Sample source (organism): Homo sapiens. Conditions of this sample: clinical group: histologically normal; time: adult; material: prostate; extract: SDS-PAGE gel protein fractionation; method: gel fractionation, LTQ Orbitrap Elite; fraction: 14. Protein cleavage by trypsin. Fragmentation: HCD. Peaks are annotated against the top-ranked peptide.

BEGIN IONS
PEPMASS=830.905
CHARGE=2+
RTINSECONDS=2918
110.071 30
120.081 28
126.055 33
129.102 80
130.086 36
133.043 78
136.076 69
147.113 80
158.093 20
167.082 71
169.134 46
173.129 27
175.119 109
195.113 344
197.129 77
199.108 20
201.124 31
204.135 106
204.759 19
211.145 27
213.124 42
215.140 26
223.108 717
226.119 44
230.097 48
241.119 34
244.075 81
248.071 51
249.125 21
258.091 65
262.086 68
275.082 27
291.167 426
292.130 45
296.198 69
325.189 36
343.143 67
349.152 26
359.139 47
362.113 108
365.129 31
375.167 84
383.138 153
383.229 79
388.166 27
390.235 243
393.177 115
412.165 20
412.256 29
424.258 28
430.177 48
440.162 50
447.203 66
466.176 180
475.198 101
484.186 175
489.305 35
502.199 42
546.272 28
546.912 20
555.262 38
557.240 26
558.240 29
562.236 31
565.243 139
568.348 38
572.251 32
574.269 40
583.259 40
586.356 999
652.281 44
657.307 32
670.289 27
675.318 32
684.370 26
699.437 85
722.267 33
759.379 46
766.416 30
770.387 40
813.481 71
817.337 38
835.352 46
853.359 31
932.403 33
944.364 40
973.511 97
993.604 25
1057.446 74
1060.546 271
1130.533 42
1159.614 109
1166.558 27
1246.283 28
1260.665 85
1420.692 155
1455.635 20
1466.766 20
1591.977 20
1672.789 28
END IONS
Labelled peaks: 147.113 y1 +K | 204.135 y2 +G | 291.167 y3 +S | 390.235 y4 +V | 489.305 y5 +V | 586.356 y6 +P | 699.437 y7 +I | 813.481 y8 +N | 973.511 y9 +C[Carbamidomethyl] | 1060.546 y10 +S | 1159.614 y11 +V | 1260.665 y12 +T | 1420.692 y13 +C[Carbamidomethyl] | 759.379 y14(2+) +P | 241.119 b2 +[Acetyl]-TP | 502.199 b4 +C[Carbamidomethyl]T | 129.102 y1-18 | 130.086 y1-17 | 568.348 y6-18 | 223.108 b2-18 | 383.138 b3-18 | 484.186 b4-18 | 583.259 b5-18 | 670.289 b6-18 | 944.364 b8-18 | 1057.446 b9-18 | 213.124 a2 | 169.134 int. PV-28 | 173.129 int. TV-28 | 197.129 int. PV | 201.124 int. TV | 211.145 int. IP | 230.097 int. PC[Carbamidomethyl]-28 | 244.075 int. C[Carbamidomethyl]T-18 | 248.071 int. SC[Carbamidomethyl] | 258.091 int. PC[Carbamidomethyl] | 262.086 int. C[Carbamidomethyl]T | 275.082 int. C[Carbamidomethyl]N | 296.198 int. PVV | 325.189 int. NIP | 359.139 int. PC[Carbamidomethyl]T | 362.113 int. SC[Carbamidomethyl]N | 383.229 int. PVVS | 388.166 int. C[Carbamidomethyl]NI | 424.258 int. NIPV | 475.198 int. SC[Carbamidomethyl]NI | 133.043 imm C(cam)
Candidate: [Acetyl]-TPC[Carbamidomethyl]TVSC[Carbamidomethyl]NIPVVSGK, confident, 99%
Modifications: acetylation on the N-terminus, carbamidomethylation on C3 and carbamidomethylation on C7
Formula: C69H117N19O24S2
Monoisotopic mass: 1659.7960 Da
Intensity explained: 68%
Bonds covered: 14 of 14
Observed mass: 1659.795 Da
Residues whose order the peaks leave open: none